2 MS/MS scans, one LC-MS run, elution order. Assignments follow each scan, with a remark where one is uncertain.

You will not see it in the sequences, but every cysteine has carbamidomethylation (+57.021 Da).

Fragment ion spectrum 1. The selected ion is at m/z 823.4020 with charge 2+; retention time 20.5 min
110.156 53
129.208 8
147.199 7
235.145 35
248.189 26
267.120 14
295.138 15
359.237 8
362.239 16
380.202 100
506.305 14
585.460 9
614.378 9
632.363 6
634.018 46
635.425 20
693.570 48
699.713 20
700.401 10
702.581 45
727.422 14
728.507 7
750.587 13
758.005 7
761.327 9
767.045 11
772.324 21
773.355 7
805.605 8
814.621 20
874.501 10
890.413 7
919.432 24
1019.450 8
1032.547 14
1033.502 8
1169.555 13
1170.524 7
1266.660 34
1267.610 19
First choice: IEHPHLFHEEETK
Match confidence: 60%
Neutral mass: 1644.789 Da
Fragment assignments:
y7 919.432
y9 1169.555

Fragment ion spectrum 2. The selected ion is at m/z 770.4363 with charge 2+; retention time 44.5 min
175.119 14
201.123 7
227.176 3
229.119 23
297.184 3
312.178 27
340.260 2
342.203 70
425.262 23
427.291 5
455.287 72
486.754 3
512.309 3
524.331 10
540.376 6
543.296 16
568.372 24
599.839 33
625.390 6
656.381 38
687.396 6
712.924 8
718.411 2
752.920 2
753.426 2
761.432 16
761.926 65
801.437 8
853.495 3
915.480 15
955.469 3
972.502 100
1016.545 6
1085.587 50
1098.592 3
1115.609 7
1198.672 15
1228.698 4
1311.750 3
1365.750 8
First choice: DILLLGNNYVIHR
Match confidence: 99%
Precursor mass error: +0.7 ppm
Neutral mass: 1538.858 Da
Residues whose order the peaks leave open: none
Fragment assignments:
y1 175.119
a2 201.123
int. IL 227.176
b2 229.119
y2 312.178
int. ILL 340.260
b3 342.203
y3 425.262
a4 427.291
b4 455.287
y8^2 486.754
y4 524.331
a5 540.376
y9^2 543.296
b5 568.372
y10^2 599.839
b6 625.390
y11^2 656.381
y5 687.396
y12^2 712.924
precursor-18^2 761.432
precursor-17^2 761.926
y6 801.437
y7 915.480
y8-17 955.469
y8 972.502
b9 1016.545
y9 1085.587
b10-17 1098.592
b10 1115.609
y10 1198.672
b11 1228.698
y11 1311.750
b12 1365.750

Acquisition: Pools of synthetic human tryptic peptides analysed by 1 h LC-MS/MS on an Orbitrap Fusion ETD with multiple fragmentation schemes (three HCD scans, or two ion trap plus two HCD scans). Recorded for this sample: run type: standard. Fragmentation was carried out by HCD. Material: synthetic peptides.